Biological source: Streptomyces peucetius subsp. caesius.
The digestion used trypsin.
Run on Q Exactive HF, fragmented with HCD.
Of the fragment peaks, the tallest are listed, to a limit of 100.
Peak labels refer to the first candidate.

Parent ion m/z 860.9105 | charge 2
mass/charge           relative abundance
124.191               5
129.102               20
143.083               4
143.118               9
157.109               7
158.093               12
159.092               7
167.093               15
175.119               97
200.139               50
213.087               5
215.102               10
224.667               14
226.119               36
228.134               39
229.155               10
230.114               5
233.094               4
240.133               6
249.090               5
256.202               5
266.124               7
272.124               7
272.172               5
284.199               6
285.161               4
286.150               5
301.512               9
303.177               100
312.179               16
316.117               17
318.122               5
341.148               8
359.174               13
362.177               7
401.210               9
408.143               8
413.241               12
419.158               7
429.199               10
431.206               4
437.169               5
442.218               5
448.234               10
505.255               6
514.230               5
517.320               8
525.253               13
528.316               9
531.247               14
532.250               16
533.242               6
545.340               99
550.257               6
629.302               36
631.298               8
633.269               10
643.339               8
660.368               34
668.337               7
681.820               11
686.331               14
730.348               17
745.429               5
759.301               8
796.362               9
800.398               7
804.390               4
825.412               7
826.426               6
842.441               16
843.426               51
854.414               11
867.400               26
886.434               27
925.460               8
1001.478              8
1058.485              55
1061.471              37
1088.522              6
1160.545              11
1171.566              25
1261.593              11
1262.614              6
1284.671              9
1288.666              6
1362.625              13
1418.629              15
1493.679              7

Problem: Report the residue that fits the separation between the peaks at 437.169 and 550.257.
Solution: That is a gap of 113.088, so it matches leucine or isoleucine (L/I) (residue mass 113.084).

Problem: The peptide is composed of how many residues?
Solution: 17 residues long.

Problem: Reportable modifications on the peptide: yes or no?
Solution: Yes, this peptide carries oxidation on M4.

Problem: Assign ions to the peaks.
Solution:
ion	m/z
y1	175.119
y5	532.250
y6	629.302
y7	730.348
y9	886.434
y10	1001.478
y11	1058.485
y12	1171.566
y13	1284.671
b4	437.169
b5	550.257
y1-H2O	157.109
y1-NH3	158.093
y5-H2O	514.230
b3-H2O	272.124
b4-H2O	419.158
internal-LIG	284.199
internal-TM(+15.99)L	362.177

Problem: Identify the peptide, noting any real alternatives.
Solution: TSTM(+15.99)LIGDGVTPGNEGR
Certainty: near certain, 99%

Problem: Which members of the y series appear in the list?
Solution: y1, y5, y6, y7, y9, y10, y11, y12 and y13.

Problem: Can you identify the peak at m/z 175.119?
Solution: That's y1 at m/z 175.119, in other words the last residue (R), charge 1+.

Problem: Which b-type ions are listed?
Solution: b4 and b5.

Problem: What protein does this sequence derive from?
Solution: Alanine--tRNA ligase (alaS, A0ABY6I5S0), residues 287 to 303.